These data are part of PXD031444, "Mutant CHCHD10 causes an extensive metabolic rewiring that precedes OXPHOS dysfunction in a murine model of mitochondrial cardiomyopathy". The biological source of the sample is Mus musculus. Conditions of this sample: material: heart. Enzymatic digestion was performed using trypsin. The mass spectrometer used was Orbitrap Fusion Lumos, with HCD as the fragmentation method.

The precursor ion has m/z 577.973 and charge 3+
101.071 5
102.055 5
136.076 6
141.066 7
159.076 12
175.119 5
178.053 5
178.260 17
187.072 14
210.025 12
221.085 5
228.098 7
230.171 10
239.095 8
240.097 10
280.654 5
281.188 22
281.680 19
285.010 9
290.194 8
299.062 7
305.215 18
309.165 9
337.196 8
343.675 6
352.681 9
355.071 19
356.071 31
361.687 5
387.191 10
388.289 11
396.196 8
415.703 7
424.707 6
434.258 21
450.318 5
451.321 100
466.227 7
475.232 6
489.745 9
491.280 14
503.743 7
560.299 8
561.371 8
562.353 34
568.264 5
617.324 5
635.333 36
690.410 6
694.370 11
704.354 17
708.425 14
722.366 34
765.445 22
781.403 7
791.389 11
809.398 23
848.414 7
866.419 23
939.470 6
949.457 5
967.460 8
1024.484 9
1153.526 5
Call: [+304.2071]-EGSGSSGTGEQK[+304.2071] (0.99)
Formula: C58[13C]14H120N16[15N]4O28; Intensity explained: 64%; Protein match: Stress-70 protein, mitochondrial (Hspa9, P38647); Location: 660-671; Taxon: Mus musculus; Residues the ladder does not order: S3-G4
Fragment annotation:
101.071,Imm-Q
102.055,Imm-E
141.066,GT-H2O internal
159.076,GT internal
187.072,GE internal
281.680,y2-NH3^2
290.194,y2^2
305.215,tag ion
434.258,b1
451.321,y1
491.280,b2
560.299,b3-H2O
561.371,y2-H2O
562.353,y2-NH3
617.324,b4-H2O
635.333,b4
690.410,y3-H2O
694.370,a5
704.354,b5-H2O
708.425,y3
722.366,b5
765.445,y4
781.403,a6
791.389,b6-H2O
809.398,b6
848.414,b7-H2O
866.419,b7
939.470,a8
949.457,b8-H2O
967.460,b8
1024.484,b9
1153.526,b10